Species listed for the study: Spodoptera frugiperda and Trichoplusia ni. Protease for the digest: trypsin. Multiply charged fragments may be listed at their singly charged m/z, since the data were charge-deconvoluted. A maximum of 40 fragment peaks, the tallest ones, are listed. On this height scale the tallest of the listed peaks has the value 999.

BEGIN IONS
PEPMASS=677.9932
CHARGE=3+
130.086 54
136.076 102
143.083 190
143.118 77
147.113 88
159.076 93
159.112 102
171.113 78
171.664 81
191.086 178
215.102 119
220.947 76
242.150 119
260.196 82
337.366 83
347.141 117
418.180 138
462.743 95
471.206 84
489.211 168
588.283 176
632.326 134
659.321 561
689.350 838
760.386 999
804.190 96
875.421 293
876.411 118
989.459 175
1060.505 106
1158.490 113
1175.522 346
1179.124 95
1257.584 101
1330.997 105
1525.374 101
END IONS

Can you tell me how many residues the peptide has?
21 residues.

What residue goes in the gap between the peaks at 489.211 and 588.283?
Difference 99.072, in line with valine (V) (residue mass 99.068).

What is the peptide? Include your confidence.
SMQAAVAVVDANDAGGDEALK (almost certain)

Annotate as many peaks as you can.
130.086 [y1-17] | 143.083 [internal AA] | 143.118 [internal AV-28] | 147.113 [y1] | 171.113 [internal AV] | 191.086 [a2] | 215.102 [internal VD] | 242.150 [internal AAV] | 260.196 [y2] | 347.141 [b3] | 418.180 [b4] | 471.206 [b5-18] | 489.211 [b5] | 588.283 [b6] | 632.326 [y6] | 659.321 [b7] | 689.350 [y7] | 760.386 [y8] | 875.421 [y9] | 989.459 [y10] | 1060.505 [y11] | 1158.490 [y12-17] | 1175.522 [y12]

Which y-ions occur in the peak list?
y1, y2, y6, y7, y8, y9, y10, y11 and y12.